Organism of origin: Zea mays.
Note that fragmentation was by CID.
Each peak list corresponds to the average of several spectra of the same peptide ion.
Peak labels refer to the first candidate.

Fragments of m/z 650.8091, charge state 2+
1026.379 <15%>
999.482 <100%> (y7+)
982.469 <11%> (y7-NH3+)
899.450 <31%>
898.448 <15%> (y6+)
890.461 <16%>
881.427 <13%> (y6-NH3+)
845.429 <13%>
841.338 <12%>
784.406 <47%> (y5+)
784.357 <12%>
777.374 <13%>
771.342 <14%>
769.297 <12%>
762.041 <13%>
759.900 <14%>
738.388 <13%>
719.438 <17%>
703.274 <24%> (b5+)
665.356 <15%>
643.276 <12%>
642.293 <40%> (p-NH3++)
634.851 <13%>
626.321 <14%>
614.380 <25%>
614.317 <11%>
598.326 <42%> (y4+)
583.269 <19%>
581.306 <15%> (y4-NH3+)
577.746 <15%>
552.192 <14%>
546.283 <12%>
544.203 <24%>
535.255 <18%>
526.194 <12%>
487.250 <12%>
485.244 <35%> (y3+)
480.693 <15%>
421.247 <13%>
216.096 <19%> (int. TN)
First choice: DWTNWLFYR (almost certain)
Modified residues: none; Chemical formula: C64H81N15O15; Backbone bonds with an ion: 5 of 8; Stretches of unproven order: D1-W2, F7-R9